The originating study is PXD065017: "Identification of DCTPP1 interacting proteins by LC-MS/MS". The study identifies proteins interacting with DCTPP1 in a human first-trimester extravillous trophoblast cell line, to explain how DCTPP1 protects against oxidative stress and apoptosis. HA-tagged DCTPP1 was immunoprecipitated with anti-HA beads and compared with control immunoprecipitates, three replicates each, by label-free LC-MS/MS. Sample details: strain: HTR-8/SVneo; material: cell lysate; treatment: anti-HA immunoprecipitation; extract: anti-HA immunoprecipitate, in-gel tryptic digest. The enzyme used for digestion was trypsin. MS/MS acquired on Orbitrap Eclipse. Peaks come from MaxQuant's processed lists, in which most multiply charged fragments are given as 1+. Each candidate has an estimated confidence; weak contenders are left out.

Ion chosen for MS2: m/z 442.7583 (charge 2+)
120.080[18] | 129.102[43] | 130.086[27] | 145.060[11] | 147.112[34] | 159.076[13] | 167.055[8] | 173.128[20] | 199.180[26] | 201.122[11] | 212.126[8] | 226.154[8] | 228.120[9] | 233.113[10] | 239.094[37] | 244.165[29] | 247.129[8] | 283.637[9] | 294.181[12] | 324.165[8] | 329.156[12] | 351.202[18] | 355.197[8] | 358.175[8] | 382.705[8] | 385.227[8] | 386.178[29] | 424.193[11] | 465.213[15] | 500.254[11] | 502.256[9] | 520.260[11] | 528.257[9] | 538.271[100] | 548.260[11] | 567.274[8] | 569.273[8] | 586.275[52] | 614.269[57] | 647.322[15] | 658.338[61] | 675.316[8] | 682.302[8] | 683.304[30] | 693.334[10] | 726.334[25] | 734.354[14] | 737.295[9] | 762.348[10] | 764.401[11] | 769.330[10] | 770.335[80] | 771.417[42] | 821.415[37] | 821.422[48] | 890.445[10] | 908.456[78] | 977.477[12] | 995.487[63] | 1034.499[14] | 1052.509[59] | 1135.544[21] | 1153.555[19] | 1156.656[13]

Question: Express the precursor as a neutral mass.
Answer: (m/z − 1.00728) × 2 = 883.502 Da.

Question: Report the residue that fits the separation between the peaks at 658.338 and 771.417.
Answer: The step is 113.079; leucine or isoleucine (L/I) has residue mass 113.084 and matches it.

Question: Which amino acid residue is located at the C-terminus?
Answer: That is lysine (K).

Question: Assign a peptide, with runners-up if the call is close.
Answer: ILEDGLPK
Confidence in the match: 99%
Other possibilities: none in contention

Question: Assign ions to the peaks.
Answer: 129.102 [y1-H2O] | 130.086 [y1-NH3] | 147.112 [y1] | 199.180 [a2] | 226.154 [y2-H2O] | 244.165 [y2] | 658.338 [y6] | 771.417 [y7]

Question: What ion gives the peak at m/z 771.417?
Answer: m/z 771.417 corresponds to y7, i.e. the last 7 residues (LEDGLPK), charge 1+.

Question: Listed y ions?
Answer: y1, y2, y6 and y7.

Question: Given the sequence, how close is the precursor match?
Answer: The expected m/z is 442.7580, making the error +0.6 ppm.

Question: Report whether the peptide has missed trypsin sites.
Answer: Missed sites: 0.